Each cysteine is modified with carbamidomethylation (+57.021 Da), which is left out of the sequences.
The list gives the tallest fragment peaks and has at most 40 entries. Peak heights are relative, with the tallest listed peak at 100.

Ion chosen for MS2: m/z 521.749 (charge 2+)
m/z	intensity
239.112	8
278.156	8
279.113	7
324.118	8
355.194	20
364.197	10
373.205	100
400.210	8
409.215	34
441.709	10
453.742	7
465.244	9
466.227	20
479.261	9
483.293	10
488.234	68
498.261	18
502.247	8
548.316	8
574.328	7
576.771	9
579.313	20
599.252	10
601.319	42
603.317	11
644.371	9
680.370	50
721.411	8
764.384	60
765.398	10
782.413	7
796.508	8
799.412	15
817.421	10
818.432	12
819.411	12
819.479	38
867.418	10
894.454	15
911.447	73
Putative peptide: MFYIDPEK
Chance of being right: 99%
Mods: none
Monoisotopic mass: 1041.4841 Da
Bond coverage: 5 of 7
Protein match: Cadherin-13 (CDH13, P55290)
Organism: Homo sapiens
Precursor neutral mass: 1041.483 Da
Termini: one end was not made by the enzyme
Stretches of unproven order: P6-K8
Peak assignments: 279.113 b2, 355.194 y3-H2O, 373.205 y3, 488.234 y4, 601.319 y5, 764.384 y6, 911.447 y7

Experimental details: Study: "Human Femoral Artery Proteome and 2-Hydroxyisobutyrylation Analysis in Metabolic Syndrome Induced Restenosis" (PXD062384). The sample analysed here came from Homo sapiens. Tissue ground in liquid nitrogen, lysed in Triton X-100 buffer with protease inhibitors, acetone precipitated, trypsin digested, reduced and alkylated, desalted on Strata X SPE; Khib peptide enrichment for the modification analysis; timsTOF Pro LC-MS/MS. Proteins were digested with trypsin. Instrument | timsTOF Pro. These are deconvoluted peaks, so an ion of higher charge, the precursor included, can appear at its 1+ m/z.